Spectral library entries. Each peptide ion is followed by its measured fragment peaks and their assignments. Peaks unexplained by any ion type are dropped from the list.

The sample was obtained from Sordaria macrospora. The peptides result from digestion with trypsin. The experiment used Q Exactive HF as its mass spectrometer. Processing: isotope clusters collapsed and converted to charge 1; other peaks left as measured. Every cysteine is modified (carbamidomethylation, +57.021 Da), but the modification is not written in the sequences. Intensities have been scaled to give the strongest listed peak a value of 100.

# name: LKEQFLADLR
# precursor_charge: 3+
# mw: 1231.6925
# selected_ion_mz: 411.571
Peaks
86.097 = 45 immonium L/I
101.071 = 1 immonium Q
102.055 = 3 immonium E
120.081 = 30 immonium F
158.092 = 3 y1-NH3
175.119 = 20 y1
240.098 = 4 int(EQ-H2O)
242.186 = 4 b2
258.109 = 5 int(EQ)
271.176 = 5 y2-NH3
288.203 = 100 y2
371.229 = 2 b3
386.203 = 1 y3-NH3
387.166 = 1 int(EQF-H2O)
403.229 = 18 y3
405.175 = 3 int(EQF)
457.243 = 1 y4-NH3
474.268 = 42 y4
482.263 = 3 b4-NH3
499.288 = 6 b4
533.271 = 3 int(KEQF)
560.309 = 1 y9++
587.352 = 15 y5
618.360 = 2 a5
628.343 = 2 b5-H2O
629.332 = 6 b5-NH3
646.361 = 7 b5
734.415 = 1 y6
Conf.: very high

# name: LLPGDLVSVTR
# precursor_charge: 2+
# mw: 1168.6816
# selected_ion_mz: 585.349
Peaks
86.097 = 27 immonium L/I
127.087 = 2 int(PG-CO)
155.082 = 6 int(PG)
173.130 = 1 int(VT-CO)
175.119 = 5 y1
183.114 = 1 int(VT-H2O)
199.181 = 21 a2
201.124 = 2 int(VT)
227.175 = 6 b2
259.141 = 1 y2-NH3
270.108 = 17 int(PGD)
276.166 = 3 y2
375.236 = 2 y3
383.192 = 12 int(LPGD)
462.266 = 21 y4
482.263 = 4 int(PGDLV)
561.337 = 18 y5
674.421 = 10 y6
789.448 = 10 y7
846.470 = 25 y8
943.521 = 100 y9
Conf.: very high